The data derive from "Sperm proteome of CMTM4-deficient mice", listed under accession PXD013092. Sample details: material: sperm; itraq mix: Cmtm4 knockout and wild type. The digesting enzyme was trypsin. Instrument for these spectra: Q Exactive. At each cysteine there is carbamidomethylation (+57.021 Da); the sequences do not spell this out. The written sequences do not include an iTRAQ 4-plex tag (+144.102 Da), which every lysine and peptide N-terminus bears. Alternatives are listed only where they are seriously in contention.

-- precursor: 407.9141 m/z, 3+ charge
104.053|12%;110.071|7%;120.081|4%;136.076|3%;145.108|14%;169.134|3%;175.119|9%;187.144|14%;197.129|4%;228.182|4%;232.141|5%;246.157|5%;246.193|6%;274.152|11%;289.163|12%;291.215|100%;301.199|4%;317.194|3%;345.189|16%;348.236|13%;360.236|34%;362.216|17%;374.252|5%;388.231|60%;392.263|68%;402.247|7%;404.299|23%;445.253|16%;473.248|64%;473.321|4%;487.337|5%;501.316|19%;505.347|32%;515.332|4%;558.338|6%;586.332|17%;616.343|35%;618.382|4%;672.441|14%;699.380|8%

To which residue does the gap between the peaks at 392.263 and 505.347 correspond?
A gap of 113.084 fits leucine or isoleucine (L/I), residue mass 113.084.

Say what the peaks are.
291.215 = y1 | 392.263 = y2 | 388.231 = b3 | 616.343 = b5 | 360.236 = a3 | 505.347 = y3 | 501.316 = b4 | 145.108 = cleaved tag | 289.163 = b2 | 699.380 = b6-H2O | 487.337 = y3-H2O | 374.252 = y2-H2O | 232.141 = b1 | 473.321 = a4

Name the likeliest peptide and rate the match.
{"SGVLDTLTK": "near certain, 99%"}

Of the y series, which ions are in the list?
y1, y2 and y3.

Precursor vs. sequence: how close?
The m/z should be 407.9146 in theory, so the error is -1.2 ppm.

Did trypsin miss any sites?
Zero.

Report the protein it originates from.
c-Myc-binding protein (Mycbp, Q9EQS3), residues 21 to 29.